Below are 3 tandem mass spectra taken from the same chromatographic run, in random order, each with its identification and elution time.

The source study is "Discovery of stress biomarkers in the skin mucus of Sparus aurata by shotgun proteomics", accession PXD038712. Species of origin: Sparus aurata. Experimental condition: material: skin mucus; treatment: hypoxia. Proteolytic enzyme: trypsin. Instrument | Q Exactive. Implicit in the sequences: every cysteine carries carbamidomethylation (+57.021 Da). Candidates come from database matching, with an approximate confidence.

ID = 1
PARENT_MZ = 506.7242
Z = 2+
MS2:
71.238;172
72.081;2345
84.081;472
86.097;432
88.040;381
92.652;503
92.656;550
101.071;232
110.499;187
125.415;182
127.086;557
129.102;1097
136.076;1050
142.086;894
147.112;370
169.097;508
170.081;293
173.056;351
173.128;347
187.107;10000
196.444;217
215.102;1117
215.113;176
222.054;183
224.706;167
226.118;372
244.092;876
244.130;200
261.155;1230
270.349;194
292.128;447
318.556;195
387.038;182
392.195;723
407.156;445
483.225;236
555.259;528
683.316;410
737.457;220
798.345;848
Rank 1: DVDGAYMNK
Reliability: 99%
Ions assigned: 147.11 = y1+, 261.16 = y2+, 392.20 = y3+, 555.26 = y4+, 683.32 = y6+, 798.35 = y7+, 215.10 = b2+, 129.10 = y1-H2O+, 244.13 = y2-NH3+, 88.04 = a1+, 187.11 = a2+, 173.06 = DG internal, 244.09 = DGA internal, 292.13 = GAY internal, 407.16 = DGAY internal, 72.08 = immonium V, 84.08 = immonium K-NH3, 136.08 = immonium Y
Eluted at 29.6 min

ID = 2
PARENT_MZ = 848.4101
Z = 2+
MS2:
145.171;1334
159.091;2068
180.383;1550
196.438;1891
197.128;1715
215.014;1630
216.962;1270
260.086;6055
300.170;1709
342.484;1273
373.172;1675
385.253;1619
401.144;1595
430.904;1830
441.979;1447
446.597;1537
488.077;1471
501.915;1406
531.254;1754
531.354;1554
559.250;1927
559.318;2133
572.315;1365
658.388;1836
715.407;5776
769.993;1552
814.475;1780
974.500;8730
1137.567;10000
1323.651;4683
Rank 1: SGDLWYCVGVSSPLR
Reliability: 99%
Ions assigned: 385.25 = y3+, 559.32 = y5+, 658.39 = y6+, 715.41 = y7+, 814.48 = y8+, 974.50 = y9+, 1137.57 = y10+, 1323.65 = y11+, 260.09 = b3+, 373.17 = b4+, 559.25 = b5+, 531.25 = a5+, 300.17 = LW internal, 159.09 = immonium W
Eluted at 114.2 min

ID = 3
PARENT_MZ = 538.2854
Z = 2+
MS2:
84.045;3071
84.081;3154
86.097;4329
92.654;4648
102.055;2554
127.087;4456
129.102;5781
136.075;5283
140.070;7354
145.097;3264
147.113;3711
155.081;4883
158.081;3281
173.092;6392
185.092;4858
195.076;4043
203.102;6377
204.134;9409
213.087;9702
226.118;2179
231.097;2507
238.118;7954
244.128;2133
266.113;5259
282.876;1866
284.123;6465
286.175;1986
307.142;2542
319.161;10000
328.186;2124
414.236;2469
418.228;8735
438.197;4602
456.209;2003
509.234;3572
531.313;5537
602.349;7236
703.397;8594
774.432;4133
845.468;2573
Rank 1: ETAATALVDGK
Reliability: 99%
Ions assigned: 147.11 = y1+, 204.13 = y2+, 319.16 = y3+, 418.23 = y4+, 531.31 = y5+, 602.35 = y6+, 703.40 = y7+, 774.43 = y8+, 845.47 = y9+, 231.10 = b2+, 129.10 = y1-H2O+, 414.24 = y9-H2O++, 213.09 = b2-H2O+, 284.12 = b3-H2O+, 456.21 = b5-H2O+, 102.06 = a1+, 203.10 = a2+, 145.10 = TA-CO internal, 155.08 = TA-H2O internal, 173.09 = TA internal, 226.12 = TAA-H2O internal, 244.13 = TAA internal, 286.18 = TAL internal, 328.19 = LVD internal, 84.05 = immonium E-H2O, 84.08 = immonium K-NH3, 86.10 = immonium L/I
Eluted at 35.8 min